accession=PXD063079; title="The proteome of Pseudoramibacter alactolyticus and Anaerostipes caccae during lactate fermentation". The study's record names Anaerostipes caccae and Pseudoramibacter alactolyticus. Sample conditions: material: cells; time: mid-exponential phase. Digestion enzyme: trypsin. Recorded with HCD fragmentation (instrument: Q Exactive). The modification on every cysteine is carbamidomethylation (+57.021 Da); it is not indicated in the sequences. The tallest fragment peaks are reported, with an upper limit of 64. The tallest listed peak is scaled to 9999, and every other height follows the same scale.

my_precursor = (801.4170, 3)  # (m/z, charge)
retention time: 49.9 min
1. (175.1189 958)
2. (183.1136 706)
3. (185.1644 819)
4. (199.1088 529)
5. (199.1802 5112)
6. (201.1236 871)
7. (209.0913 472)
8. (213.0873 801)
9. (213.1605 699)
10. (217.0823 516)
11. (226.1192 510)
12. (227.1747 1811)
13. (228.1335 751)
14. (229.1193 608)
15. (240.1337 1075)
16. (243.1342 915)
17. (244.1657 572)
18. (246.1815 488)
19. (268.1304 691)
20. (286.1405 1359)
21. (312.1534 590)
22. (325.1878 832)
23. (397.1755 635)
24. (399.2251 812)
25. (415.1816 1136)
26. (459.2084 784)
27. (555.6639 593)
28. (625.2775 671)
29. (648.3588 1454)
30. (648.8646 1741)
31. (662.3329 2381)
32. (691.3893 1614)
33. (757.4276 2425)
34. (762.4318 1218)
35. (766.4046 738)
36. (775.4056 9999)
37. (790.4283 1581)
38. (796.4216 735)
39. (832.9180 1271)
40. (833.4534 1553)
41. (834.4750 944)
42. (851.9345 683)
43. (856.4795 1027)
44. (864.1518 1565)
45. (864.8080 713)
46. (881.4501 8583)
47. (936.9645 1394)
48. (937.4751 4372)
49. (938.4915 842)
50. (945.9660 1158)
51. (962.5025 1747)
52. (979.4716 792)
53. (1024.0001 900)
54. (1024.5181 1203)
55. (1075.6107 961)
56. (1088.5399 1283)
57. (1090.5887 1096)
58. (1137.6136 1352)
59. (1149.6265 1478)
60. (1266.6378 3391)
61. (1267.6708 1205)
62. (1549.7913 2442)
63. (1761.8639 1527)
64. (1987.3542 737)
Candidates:
1. LIEGVEPDPSVETVFKGAEVMR: 0.99
Modified residues: none
Formula: C106H172N26O35S
Theoretical neutral mass: 2401.2199 Da
Precursor error: +3.9 ppm
Share of listed intensity explained: 62%
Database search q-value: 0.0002
From protein: NADPH-dependent butanol dehydrogenase (adh, B0ME48)
Location: 59-80
Species: Anaerostipes caccae
Precursor neutral mass: 2401.229 Da
Labelled peaks: 175.12 -> y1, 183.11 -> int. TV-H2O, 199.18 -> a2, 201.12 -> int. TV, 213.09 -> int. PD, 227.17 -> b2, 229.12 -> int. VE, 243.13 -> int. IE, 268.13 -> int. EGV-H2O, 286.14 -> int. EGV, 399.23 -> int. IEGV, 415.18 -> int. EGVE, 625.28 -> int. PDPSVE, 662.33 -> y6, 766.40 -> y14-H2O++, 775.41 -> y14++, 790.43 -> y7, 832.92 -> y15++, 881.45 -> y16++, 936.96 -> y17-H2O++, 937.48 -> y8, 945.97 -> y17++, 1024.00 -> y19++, 1088.54 -> y20++, 1137.61 -> y10, 1266.64 -> y11, 1549.79 -> y14, 1761.86 -> y16